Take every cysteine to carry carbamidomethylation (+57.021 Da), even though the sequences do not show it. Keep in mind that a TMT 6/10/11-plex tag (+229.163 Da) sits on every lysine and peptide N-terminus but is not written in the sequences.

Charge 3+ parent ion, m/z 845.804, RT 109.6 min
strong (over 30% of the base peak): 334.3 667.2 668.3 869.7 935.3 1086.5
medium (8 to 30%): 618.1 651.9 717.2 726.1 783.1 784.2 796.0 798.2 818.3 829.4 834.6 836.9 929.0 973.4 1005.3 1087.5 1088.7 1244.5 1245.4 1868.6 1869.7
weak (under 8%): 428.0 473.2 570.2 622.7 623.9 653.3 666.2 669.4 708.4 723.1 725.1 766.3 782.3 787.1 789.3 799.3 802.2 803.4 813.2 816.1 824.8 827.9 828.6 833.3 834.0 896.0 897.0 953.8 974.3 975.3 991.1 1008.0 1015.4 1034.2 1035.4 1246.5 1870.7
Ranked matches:
  FQELLLLPEDYFMPPPK (prob. 90%)
Formula: C117[13C]8H189N21[15N]2O30S
Theoretical neutral mass: 2534.3901 Da
Matched intensity: 58%
Cleavages seen: 7 of 16
From protein: Neuralized-like protein 4 (Neurl4, Q5NCX5)
Position in protein: 1347-1363
Observed mass: 2534.390 Da
Fragment matches: 473.2 y2 +PK; 570.2 y3 +P; 667.2 y4 +P; 334.3 y4++; 798.2 y5 +M; 725.1 y10++; 973.4 b6; 1086.5 b7 +L; 796.0 b11++; 869.7 b12++ +F; 1868.6 b13 +M; 935.3 b13++; 829.4 y12-H2O++; 668.3 y4 isotope; 799.3 y5 isotope; 1087.5 b7 isotope; 1869.7 b13 isotope

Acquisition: Organism(s): Mus musculus. Peptides were produced with trypsin as the protease. Spectra were acquired by CID fragmentation. Fragments were measured at unit resolution, so match them within 0.5 m/z.